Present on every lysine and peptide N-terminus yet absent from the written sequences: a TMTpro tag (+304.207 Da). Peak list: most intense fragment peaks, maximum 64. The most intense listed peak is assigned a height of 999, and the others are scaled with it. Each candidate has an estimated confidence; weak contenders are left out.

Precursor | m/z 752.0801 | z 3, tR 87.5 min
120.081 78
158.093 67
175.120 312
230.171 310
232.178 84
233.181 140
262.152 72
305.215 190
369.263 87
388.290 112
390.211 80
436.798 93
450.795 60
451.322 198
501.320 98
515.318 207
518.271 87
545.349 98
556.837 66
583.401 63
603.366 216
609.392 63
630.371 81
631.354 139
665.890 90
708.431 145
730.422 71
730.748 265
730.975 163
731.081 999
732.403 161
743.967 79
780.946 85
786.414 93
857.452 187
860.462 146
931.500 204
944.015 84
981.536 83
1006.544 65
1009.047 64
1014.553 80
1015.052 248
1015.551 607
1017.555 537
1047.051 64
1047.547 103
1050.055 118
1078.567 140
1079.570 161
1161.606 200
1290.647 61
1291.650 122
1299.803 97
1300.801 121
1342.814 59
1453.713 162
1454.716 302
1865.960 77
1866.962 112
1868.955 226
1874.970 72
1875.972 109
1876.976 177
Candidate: KYEM[+15.9949]FAQTLQQSR [confident, 99%]
Formula: C87[13C]14H162N22[15N]4O29S
Monoisotopic mass: 2253.2073 Da
Mass error: +5.0 ppm
Explained intensity: 29%
Bonds covered: 12 of 12
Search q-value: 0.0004
Protein's organism: Mus musculus
Measured neutral mass: 2253.218 Da
Identified fragments:
120.081	F immonium
158.093	y1-NH3
175.120	y1
262.152	y2
305.215	whole tag
369.263	b1^2
390.211	y3
450.795	b2^2
515.318	b3^2
518.271	y4
631.354	y5
730.748	precursor-CH4SO^3
732.403	y6
860.462	y7
931.500	y8
1078.567	y9
1079.570	y9+i
1161.606	y10-CH4SO
1290.647	y11-CH4SO
1453.713	y12-CH4SO

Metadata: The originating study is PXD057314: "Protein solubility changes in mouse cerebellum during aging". Sample origin: Mus musculus. The study examines how protein solubility in mouse cerebellum changes with age, profiling soluble and insoluble (insolubilome) tissue fractions. Samples were pooled in one 18-plex TMT set, and each run is one basic pH reverse phase fraction of that pooled mix. Sample details: run type: fraction series; material: cerebellum; fraction: 20. Protease used: trypsin. The fragmentation method was HCD, and the measurements were made on Orbitrap Exploris 480.